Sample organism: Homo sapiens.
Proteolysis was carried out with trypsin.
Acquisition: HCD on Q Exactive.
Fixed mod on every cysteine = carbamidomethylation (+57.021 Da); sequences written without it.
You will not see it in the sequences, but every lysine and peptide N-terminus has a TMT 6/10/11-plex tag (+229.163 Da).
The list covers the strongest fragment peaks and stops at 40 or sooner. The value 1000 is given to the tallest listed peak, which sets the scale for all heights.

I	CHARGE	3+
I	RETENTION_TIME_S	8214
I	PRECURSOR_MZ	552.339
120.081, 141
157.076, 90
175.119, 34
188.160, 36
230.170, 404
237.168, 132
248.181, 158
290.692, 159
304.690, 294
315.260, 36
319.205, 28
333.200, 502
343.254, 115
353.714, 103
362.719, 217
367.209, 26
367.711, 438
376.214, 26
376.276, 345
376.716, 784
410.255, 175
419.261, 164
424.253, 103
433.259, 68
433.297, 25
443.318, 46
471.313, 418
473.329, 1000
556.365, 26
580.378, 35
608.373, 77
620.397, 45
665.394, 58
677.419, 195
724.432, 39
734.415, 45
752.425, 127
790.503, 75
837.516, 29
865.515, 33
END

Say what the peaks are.
376.276 (y1); 473.329 (y2); 237.168 (y2++); 620.397 (y3); 677.419 (y4); 790.503 (y5); 343.254 (b1); 471.313 (b2); 608.373 (b3); 304.690 (b3++); 665.394 (b4); 333.200 (b4++); 752.425 (b5); 376.716 (b5++); 865.515 (b6); 433.259 (b6++); 734.415 (b5-H2O); 367.711 (b5-H2O++); 424.253 (b6-H2O++); 315.260 (a1); 443.318 (a2); 580.378 (a3); 724.432 (a5); 837.516 (a6); 120.081 (imm F); 230.170 (tag ion)

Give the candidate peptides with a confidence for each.
LQHGSILGFPK
Posterior probability: 99%